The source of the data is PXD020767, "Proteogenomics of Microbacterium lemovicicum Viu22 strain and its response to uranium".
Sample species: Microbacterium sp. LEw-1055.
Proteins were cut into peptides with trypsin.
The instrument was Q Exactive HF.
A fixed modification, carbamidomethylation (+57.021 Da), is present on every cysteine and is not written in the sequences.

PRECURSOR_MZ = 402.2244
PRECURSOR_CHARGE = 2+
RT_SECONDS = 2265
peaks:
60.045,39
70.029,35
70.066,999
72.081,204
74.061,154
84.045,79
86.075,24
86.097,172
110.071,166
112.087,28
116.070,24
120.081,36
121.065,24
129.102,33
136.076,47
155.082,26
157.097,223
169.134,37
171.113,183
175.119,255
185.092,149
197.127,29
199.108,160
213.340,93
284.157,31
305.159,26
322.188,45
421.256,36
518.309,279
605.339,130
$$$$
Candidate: TPSPVFR (0.99)
Mods: none; Calculated monoisotopic mass: 802.4337 Da; Error: +0.6 ppm; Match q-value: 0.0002; Precursor neutral mass: 802.434 Da; Stretches of unproven order: T1-P2
Assignments:
  175.119 y1+ +R
  322.188 y2+ +F
  421.256 y3+ +V
  518.309 y4+ +P
  605.339 y5+ +S
  199.108 b2+ +TP
  305.159 y2-NH3+
  74.061 a1+
  171.113 a2+
  157.097 internal-PS-CO
  169.134 internal-PV-CO
  185.092 internal-PS
  197.127 internal-PV
  60.045 immonium S
  70.066 immonium P
  72.081 immonium V
  112.087 immonium R-NH3
  120.081 immonium F